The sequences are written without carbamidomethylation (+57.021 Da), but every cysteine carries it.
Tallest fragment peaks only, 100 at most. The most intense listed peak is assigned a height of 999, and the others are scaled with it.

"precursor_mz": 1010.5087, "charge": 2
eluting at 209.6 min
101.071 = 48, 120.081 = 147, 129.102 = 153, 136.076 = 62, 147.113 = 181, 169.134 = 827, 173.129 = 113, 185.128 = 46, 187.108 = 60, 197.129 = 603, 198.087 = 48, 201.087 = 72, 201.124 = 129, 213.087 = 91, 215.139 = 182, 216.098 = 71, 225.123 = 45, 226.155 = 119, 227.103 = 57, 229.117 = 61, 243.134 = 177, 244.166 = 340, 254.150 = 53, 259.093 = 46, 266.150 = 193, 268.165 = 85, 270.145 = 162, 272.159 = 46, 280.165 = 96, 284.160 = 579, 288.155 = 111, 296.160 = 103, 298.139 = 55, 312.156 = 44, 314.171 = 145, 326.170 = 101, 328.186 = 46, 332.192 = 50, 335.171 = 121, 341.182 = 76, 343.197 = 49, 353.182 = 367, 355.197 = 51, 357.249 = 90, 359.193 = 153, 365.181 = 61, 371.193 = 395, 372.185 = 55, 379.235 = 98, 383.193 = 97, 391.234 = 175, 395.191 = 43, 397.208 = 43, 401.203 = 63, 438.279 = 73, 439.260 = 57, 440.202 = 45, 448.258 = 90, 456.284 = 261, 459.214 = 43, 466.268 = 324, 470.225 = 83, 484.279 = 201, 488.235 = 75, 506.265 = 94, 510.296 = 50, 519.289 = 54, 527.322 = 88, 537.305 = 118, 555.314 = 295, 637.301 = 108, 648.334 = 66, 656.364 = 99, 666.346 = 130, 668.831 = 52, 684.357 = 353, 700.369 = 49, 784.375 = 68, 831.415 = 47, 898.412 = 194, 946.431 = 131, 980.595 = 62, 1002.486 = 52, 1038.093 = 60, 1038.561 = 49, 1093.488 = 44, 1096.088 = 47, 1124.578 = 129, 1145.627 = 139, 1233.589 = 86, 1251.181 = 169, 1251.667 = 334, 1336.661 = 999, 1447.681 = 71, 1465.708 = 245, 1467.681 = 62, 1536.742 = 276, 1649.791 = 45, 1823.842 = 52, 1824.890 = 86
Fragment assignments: 120.081 immonium F; 129.102 y1-H2O; 147.113 y1; 169.134 a2; 173.129 internal-SL-CO; 185.128 internal-LA; 187.108 internal-VS; 197.129 b2; 201.087 internal-AE; 201.124 internal-SL; 213.087 internal-PD; 226.155 y2-H2O; 227.103 internal-EP; 229.117 internal-DL; 244.166 y2; 254.150 internal-SLA-H2O; 266.150 b3-H2O; 270.145 internal-SSL-H2O; 272.159 internal-SLA; 284.160 b3; 288.155 internal-SSL; 296.160 internal-LAE-H2O; 298.139 internal-AEP; 314.171 internal-LAE; 326.170 internal-PDL; 343.197 a4; 353.182 b4-H2O; 359.193 internal-SSLA; 371.193 b4; 391.234 y3; 401.203 internal-SLAE; 456.284 a5; 466.268 b5-H2O; 484.279 b5; 506.265 y4; 527.322 a6; 537.305 b6-H2O; 555.314 b6; 637.301 y5; 656.364 a7; 666.346 b7-H2O; 668.831 y11²⁺; 684.357 b7; 700.369 internal-PDLINF; 784.375 y6; 898.412 y7; 1124.578 y9; 1336.661 y11; 1447.681 y12-H2O; 1465.708 y12; 1536.742 y13
Rank 1: PVSSLAEPDLINFMDFPK
Confidence: very high
Other candidates: -
Modifications: none | Molecular formula: C93H142N20O28S | Monoisotopic mass: 2019.0023 Da | Mass error: +0.3 ppm | Intensity explained: 72% | Organism: Homo sapiens | Measured neutral mass: 2019.003 Da | Stretches of unproven order: P1-V2, P8-D9

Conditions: Taxon: Homo sapiens. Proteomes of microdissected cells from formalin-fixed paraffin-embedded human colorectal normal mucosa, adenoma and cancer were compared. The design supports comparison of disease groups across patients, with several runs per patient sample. Sample details: material: colorectal tissue, microdissected cells (FFPE); clinical group: adenoma. For digestion, trypsin was used. MS2 fragmentation method: HCD.